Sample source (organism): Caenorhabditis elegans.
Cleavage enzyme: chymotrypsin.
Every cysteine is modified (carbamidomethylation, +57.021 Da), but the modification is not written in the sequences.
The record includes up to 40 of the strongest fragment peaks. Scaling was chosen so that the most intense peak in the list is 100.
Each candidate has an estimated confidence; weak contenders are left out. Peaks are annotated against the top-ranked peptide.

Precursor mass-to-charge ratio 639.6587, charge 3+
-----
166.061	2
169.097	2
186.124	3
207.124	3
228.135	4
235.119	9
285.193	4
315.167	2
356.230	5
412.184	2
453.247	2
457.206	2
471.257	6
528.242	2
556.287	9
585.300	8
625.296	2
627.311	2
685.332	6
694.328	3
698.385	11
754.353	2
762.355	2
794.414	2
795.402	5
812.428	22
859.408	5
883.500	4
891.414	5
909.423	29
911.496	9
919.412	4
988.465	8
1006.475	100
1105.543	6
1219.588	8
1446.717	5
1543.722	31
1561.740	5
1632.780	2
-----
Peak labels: {"y4+": 556.287, "y5+ +E": 685.332, "y7+ +HS": 909.423, "y8+ +P": 1006.475, "y9+ +V": 1105.543, "y10+ +N": 1219.588, "y13+ +GGI": 1446.717, "y14+ +D": 1561.740, "y15+ +A": 1632.780, "b2+ +KG": 186.124, "b3+ +V": 285.193, "b4+ +A": 356.230, "b5+ +D": 471.257, "b7+ +GG": 585.300, "b8+ +I": 698.385, "b9+ +N": 812.428, "b10+ +V": 911.496, "y6-H2O+": 754.353, "y7-H2O+": 891.414, "y8-H2O+": 988.465, "y14-H2O+": 1543.722, "b2-NH3+": 169.097, "b5-H2O+": 453.247, "b9-H2O+": 794.414, "b9-NH3+": 795.402, "a10+": 883.500, "internal-PH-CO": 207.124, "internal-IN": 228.135, "internal-PH": 235.119, "internal-PHSESR": 694.328}
Top candidate: KGVADGGINVPHSESRFF - confident
Calculated monoisotopic mass: 1915.9541 Da
Matched intensity: 92%
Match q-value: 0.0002
Protein's organism: Caenorhabditis elegans